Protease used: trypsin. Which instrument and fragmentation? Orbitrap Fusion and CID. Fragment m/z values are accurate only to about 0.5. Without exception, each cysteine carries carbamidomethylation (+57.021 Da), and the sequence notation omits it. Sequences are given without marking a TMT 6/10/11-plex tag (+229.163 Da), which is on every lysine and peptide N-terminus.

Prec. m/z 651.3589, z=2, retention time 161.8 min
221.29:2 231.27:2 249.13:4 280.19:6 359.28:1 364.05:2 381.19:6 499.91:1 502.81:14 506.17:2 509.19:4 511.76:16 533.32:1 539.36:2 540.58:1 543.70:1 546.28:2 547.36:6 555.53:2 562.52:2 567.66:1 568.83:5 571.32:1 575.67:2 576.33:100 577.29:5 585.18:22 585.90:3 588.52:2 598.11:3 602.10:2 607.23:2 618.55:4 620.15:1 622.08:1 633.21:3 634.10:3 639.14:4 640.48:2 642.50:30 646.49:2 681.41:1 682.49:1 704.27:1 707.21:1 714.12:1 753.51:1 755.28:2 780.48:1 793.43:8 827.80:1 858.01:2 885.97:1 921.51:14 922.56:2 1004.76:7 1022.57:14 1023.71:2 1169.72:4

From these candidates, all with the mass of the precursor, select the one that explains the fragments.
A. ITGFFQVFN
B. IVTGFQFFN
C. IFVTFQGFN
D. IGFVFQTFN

D
Match counts for b and y ions: 4 for A, 5 for B, 3 for C and 10 for D.

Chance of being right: 0.99
Ion assignments: 642.50 (p-H2O(2+)); 1022.57 (b7); 921.51 (b6); 793.43 (b5); 280.19 (y2); 547.36 (b3); 381.19 (y3); 509.19 (y4); 1169.72 (b8); 646.49 (b4); 922.56 (b6 M+1); 1023.71 (b7 M+1)